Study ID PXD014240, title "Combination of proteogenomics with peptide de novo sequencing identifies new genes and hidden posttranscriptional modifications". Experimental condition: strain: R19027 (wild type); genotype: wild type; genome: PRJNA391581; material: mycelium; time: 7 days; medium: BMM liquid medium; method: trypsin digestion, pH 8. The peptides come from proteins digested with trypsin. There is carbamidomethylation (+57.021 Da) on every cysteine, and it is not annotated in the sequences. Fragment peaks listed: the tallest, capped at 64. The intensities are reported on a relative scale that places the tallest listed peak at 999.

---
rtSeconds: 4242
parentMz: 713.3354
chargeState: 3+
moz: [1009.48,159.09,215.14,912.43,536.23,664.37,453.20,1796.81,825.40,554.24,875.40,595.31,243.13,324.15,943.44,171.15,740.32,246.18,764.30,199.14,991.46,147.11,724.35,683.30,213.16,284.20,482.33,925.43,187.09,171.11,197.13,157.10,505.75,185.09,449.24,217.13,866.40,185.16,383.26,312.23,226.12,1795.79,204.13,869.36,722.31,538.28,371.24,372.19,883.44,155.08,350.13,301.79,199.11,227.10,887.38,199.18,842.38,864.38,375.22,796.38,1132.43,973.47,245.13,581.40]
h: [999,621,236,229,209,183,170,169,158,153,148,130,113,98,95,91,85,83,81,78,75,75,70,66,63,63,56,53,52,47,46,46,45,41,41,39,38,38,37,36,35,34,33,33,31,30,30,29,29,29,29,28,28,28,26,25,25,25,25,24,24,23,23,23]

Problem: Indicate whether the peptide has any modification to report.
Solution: No, there is none to report.

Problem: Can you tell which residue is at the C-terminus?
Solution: K (lysine).

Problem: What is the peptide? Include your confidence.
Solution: EIFPPEETWPSTEGYEVK, 99%

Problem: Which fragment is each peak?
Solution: 147.11 y1, 246.18 y2, 375.22 y3, 538.28 y4, 595.31 y5, 724.35 y6, 825.40 y7, 912.43 y8, 1009.48 y9, 243.13 b2, 943.44 b8, 991.46 y9-H2O, 372.19 b3-H2O, 925.43 b8-H2O, 215.14 a2, 157.10 int(PS-CO), 185.09 int(PS), 199.11 int(PE-CO), 217.13 int(FP-CO), 227.10 int(PE), 245.13 int(FP), 324.15 int(PPE), 350.13 int(EGY), 453.20 int(PPEE), 554.24 int(PPEET), 740.32 int(PPEETW), 159.09 imm. W

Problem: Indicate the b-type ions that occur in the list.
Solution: b2 and b8.

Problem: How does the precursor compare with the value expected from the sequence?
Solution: With a calculated m/z of 713.3370, the error comes to -2.2 ppm.

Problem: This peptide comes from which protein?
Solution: GA4 desaturase (SMACR_01528, A0A8S8ZZE0), residues 268 to 285.

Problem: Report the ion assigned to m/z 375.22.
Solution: Ion: y3. m/z: 375.22. Corresponds to the last 3 residues (EVK), charge 1+.